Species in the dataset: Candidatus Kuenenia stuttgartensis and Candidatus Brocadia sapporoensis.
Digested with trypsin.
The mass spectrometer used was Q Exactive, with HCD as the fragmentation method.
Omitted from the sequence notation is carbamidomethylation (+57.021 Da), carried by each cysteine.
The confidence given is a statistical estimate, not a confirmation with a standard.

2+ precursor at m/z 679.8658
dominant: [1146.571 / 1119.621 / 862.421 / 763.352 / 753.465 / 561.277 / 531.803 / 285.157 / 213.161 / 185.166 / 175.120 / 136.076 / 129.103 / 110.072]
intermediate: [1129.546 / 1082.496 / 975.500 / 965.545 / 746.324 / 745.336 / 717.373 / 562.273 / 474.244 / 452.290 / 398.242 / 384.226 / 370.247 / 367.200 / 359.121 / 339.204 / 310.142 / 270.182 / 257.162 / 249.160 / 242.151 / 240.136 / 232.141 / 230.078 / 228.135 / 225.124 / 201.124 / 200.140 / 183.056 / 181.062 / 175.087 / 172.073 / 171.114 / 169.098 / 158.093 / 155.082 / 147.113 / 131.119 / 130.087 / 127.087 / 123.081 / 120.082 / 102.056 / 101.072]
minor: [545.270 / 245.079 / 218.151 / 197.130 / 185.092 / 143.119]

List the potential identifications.
VIGNLVW(ox)SNQGR [90%]

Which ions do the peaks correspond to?
101.072: imm. Q, 143.119: internal IG-CO, 158.093: y1-NH3, 171.114: internal IG, 172.073: internal GN, 175.120: y1, 185.166: a2, 200.140: internal NL-CO, 213.161: b2, 228.135: internal NL, 232.141: y2, 270.182: b3, 285.157: internal IGN, 367.200: b4-NH3, 384.226: b4, 398.242: internal IGNL, 474.244: y4, 561.277: y5, 745.336: y6-H2O, 746.324: y6-NH3, 763.352: y6, 862.421: y7, 975.500: y8, 1129.546: y10-NH3, 1146.571: y10

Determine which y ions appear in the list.
y1, y2, y4, y5, y6, y7, y8 and y10.